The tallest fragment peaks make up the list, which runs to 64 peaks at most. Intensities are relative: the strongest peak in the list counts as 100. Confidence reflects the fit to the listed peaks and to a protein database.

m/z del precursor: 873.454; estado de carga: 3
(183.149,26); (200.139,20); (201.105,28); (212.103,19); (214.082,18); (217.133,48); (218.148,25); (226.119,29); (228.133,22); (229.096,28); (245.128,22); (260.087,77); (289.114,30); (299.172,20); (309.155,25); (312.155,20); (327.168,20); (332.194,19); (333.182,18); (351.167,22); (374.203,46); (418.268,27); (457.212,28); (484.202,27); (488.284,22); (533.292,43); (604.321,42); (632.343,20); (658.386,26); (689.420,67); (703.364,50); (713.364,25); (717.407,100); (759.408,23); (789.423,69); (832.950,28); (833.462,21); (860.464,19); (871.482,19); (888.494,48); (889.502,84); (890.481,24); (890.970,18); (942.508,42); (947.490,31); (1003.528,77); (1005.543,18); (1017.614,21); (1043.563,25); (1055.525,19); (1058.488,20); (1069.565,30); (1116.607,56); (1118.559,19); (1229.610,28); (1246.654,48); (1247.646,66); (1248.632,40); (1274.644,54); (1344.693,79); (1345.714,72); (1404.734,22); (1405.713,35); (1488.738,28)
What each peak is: 488.284 y4, 658.386 y6, 789.423 y7, 888.494 y8, 1003.528 y9, 1116.607 y10, 1247.646 y11, 1344.693 y12, 1488.738 y14, 217.133 b3^2, 604.321 b5, 717.407 b6, 871.482 b8, 942.508 b9, 1043.563 b10, 1274.644 b13, 1246.654 a13, 226.119 internal PGA, 327.168 internal PGAT, 457.212 internal PMLD
Best candidate: RLYGNIPGATSGSPMLDVMAVELAR
Confidence: 99%
Formula: C113H188N32O35S2
Backbone bonds with an ion: 15 of 24
Protein match: Zinc metalloprotease, peptidase family M48 (Rmet_0487, Q1LR53)
Taxon: Cupriavidus metallidurans
Neutral mass: 2617.340 Da
Order not fixed by the main ion series: R1-Y3, G4-N5, P7-G8, G12-S13, A20-V21, E22-R25

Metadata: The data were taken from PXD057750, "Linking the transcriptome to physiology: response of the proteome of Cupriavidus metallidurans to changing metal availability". Sample source (organism): Cupriavidus metallidurans CH34. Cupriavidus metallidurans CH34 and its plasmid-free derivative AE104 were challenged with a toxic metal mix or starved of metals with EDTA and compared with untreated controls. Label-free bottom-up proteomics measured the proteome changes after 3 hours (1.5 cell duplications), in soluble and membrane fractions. The sample: medium: Tris-buffered mineral salt medium with sodium gluconate. Protease used: trypsin. For these measurements the instrument was Orbitrap Exploris 480 and fragmentation was done by HCD.